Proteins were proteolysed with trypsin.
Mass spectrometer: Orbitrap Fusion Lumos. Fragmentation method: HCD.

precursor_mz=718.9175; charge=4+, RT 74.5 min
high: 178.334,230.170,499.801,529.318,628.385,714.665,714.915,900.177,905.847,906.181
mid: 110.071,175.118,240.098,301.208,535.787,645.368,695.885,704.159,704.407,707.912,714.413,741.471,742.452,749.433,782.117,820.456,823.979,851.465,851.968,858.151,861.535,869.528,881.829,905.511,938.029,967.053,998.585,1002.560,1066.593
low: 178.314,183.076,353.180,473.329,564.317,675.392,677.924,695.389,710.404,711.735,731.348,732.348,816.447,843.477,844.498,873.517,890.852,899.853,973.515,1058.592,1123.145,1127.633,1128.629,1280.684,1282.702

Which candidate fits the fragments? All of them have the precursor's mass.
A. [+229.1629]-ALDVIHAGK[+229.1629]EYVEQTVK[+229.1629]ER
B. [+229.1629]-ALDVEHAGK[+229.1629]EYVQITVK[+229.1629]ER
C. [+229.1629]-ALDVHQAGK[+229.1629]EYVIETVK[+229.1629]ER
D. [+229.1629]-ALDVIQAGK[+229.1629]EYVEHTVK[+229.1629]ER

D, [+229.1629]-ALDVIQAGK[+229.1629]EYVEHTVK[+229.1629]ER. Number of matched b and y ions: 12 for A, 10 for B, 10 for C and 25 for D.

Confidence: very strong, 99%
Explained peaks:
110.071 imm. H
175.118 y1
230.170 intact tag
301.208 b1
499.801 y6^2+
529.318 b3
564.317 y7^2+
628.385 b4
677.924 b9^2+
695.389 y9^2+
695.885 y9^2+ 13C
714.413 parent-H2O^4+
714.665 parent-NH3^4+
714.915 parent-NH3^4+ 13C
741.471 b5
742.452 b10^2+
749.433 internal K[+229.1629]EYV
782.117 y16^3+
820.456 y17^3+
823.979 b11^2+
844.498 y5-NH3
858.151 y18^3+
861.535 y5
869.528 b6
873.517 b12^2+
900.177 b18^3+
938.029 b13^2+
967.053 y12^2+
998.585 y6
1002.560 y13^2+
1066.593 y14^2+
1123.145 y15^2+
1127.633 y7
1128.629 y7 13C